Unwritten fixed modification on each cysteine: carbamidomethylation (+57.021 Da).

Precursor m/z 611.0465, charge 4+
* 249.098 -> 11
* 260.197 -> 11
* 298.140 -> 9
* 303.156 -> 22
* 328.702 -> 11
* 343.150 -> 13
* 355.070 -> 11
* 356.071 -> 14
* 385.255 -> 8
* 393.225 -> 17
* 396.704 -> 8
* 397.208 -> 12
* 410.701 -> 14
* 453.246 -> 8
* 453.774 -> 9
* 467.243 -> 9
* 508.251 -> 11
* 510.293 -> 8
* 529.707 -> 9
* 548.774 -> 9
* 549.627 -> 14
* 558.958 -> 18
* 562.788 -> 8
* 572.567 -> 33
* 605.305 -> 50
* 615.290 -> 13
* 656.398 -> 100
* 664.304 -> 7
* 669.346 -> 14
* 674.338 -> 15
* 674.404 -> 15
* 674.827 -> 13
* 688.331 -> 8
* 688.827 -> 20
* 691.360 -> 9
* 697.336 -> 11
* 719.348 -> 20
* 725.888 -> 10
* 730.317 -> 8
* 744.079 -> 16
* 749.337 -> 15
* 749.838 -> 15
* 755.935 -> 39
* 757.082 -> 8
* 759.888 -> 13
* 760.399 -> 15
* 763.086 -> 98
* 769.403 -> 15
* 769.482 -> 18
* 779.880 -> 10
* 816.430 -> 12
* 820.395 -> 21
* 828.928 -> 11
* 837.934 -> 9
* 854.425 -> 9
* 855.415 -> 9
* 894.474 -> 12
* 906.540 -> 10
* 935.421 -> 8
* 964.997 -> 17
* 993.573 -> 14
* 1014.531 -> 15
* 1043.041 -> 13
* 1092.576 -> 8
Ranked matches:
1) QHGIDALHPGYGFLSENPDFAR, high, 90%
Modified residues: none | Formula: C110H157N31O33 | Error: +0.4 ppm | Intensity explained: 20% | Cleavages seen: 6 of 21 | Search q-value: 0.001 | Order not fixed by the main ion series: Q1-F13, S15-E16, F20-R22
Ion assignments: y3 at 393.225, y4 at 508.251, y5 at 605.305, y5^2+ at 303.156, y6 at 719.348, y8 at 935.421, b13^2+ at 697.336, b2-17 at 249.098, b8-18 at 854.425, b8-17 at 855.415, b12-17^2+ at 615.290, b13-18^2+ at 688.331, b13-17^2+ at 688.827
Probable second peptide in the scan: GVGPEKDHIYLQLSHLPAEVLK, 4+, precursor 611.59. Ions: y2 at 260.197, y6 at 656.398, y7 at 769.482, b8 at 820.395, y8 at 906.540, y9 at 993.573

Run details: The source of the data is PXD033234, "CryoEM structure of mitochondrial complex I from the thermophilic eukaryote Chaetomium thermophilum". The sample was obtained from Thermochaetoides thermophila. Sample details: material: purified mitochondrial complex I. Digestion protease: trypsin. Spectra were acquired by HCD fragmentation; the instrument was Orbitrap Fusion Lumos.